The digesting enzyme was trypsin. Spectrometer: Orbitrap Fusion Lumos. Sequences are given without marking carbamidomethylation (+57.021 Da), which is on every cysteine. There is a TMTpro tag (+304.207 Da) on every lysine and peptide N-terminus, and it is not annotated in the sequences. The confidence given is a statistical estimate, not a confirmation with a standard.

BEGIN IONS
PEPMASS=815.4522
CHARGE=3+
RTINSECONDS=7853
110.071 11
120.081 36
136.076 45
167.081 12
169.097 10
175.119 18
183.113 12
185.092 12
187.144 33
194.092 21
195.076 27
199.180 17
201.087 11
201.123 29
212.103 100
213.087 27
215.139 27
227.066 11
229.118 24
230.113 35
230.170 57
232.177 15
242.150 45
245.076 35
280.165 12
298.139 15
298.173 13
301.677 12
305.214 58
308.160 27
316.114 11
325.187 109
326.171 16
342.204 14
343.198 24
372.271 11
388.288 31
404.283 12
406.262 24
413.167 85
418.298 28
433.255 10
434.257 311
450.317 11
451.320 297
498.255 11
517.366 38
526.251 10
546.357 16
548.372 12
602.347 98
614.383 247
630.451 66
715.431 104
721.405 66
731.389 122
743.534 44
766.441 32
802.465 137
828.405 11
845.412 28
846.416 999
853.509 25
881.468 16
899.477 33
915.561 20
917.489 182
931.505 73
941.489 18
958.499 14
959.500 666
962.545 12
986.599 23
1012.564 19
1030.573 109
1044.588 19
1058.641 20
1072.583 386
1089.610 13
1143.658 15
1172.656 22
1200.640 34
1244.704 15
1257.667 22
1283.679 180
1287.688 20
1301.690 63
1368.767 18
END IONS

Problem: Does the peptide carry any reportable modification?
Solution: No, nothing to report.

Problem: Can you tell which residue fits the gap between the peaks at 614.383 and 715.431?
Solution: Gap: 101.048 | Match: threonine (T) | Residue mass: 101.048

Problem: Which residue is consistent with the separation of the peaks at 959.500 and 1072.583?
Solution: The interval measures 113.083 and matches leucine or isoleucine (L/I), residue mass 113.084.

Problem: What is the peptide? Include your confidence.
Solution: EPAEDILQTLLDSTYK, almost certain

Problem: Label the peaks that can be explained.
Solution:
- 846.416: b5
- 959.500: b6
- 1072.583: b7
- 434.257: b1
- 451.320: y1
- 614.383: y2
- 917.489: y5
- 1283.679: b9-H2O
- 802.465: y4
- 731.389: b4
- 1030.573: y6
- 325.187: int(LQT-H2O)
- 715.431: y3
- 212.103: int(QT-H2O)
- 602.347: b3
- 413.167: int(PAED)
- 931.505: a6
- 1301.690: b9
- 305.214: tag ion
- 136.076: imm Y
- 242.150: int(LQ)
- 230.113: int(QT)
- 245.076: int(ED)
- 1200.640: b8
- 899.477: y5-H2O
- 187.144: int(TL-CO)
- 201.123: int(DI-CO)
- 215.139: int(TL)
- 229.118: int(DI)
- 406.262: a1
- 343.198: int(LQT)
- 1044.588: a7
- 1012.564: y6-H2O
- 941.489: b6-H2O
- 1143.658: y7
- 298.139: int(PAE)
- 1244.704: y8
- 342.204: int(DIL)
- 201.087: int(AE)
- 316.114: int(AED)
- 227.066: int(ED-H2O)
- 828.405: b5-H2O
- 526.251: int(PAEDI)
- 169.097: int(PA)

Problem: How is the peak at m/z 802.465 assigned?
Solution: That peak, m/z 802.465, is y4: the last 4 residues (STYK), charge 1+.

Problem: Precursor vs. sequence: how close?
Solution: By calculation the m/z is 815.4520, which means an error of +0.2 ppm.

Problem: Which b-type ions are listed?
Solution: b1, b3, b4, b5, b6, b7, b8 and b9.

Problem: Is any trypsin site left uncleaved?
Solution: Missed sites: 0.